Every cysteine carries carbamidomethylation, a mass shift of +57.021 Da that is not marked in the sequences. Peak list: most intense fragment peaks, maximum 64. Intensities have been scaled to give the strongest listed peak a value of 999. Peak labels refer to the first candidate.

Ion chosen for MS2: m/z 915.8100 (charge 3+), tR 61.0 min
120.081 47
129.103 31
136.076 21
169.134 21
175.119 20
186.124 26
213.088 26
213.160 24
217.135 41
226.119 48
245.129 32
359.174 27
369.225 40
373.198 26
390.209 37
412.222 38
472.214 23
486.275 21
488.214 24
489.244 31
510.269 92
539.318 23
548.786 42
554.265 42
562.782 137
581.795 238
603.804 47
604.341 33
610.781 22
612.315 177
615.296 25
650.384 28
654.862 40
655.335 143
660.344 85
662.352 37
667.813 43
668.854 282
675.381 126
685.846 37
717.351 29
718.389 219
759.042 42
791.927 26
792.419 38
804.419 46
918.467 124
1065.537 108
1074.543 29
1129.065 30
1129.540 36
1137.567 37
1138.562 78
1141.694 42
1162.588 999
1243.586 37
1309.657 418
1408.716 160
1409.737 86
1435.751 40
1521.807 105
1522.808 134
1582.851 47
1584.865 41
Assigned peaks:
y1 +R	175.119
y4 +GAS	390.209
y6 +TL	604.341
y7 +A	675.381
y8 +E	804.419
y9 +N	918.467
y10 +F	1065.537
y11 +P	1162.588
y11++	581.795
y12 +F	1309.657
y12++	655.335
y13 +V	1408.716
y14 +L	1521.807
b15++	792.419
y5-NH3	486.275
b11-H2O++	554.265
b12-H2O++	603.804
b13-H2O++	660.344
PD internal	213.088
VL internal	213.160
FP-CO internal	217.135
PQ internal	226.119
FP internal	245.129
PFN internal	359.174
KAPD internal	412.222
PFNE internal	488.214
Imm-F	120.081
y14 isotope	1522.808
Shortlist:
1) [+42.0106]-GKAPDPQAGNFVLVFPFNEATLGASR (confidence 0.90)
Molecular formula: C125H189N33O37 | Calculated mass: 2744.3922 Da | Mass error: +5.8 ppm | Taxon: Homo sapiens | Order not fixed by the main ion series: G1-V12, T21-L22, G23-S25

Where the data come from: The analysed material came from Homo sapiens. Cleavage enzyme: trypsin. Tandem mass spectra were obtained by HCD.